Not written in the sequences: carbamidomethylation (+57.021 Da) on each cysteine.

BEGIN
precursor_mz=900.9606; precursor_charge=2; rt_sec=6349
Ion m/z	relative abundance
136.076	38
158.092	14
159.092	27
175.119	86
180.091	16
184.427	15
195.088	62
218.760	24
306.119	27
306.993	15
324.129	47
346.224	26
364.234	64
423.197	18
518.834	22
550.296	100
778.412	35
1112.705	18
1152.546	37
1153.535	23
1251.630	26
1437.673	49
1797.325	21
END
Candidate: LIHGEVTASDIDIFDR
Reliability: 0.90
Calculated mass: 1799.9054 Da; Explained intensity: 73%; Bonds covered: 6 of 15; Protein: Dihydroorotase (pyrC, B4EYX5); Location: 139-154; Residues whose order the peaks leave open: L1-H3, G4-E5, T7-D10, I11-D12, I13-D15
Peak assignments:
mz,ion
175.119,y1
778.412,y6
1152.546,y10
1437.673,y13
364.234,b3
550.296,b5
1251.630,b12
158.092,y1-17
346.224,b3-18
195.088,internal HG
306.119,internal HGE-18
324.129,internal HGE
423.197,internal HGEV

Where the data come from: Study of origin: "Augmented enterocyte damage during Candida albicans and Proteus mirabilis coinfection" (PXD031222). Organisms in this study: Candida albicans and Proteus mirabilis HI4320. Proteins were digested with trypsin. Note that the instrument was Q Exactive HF.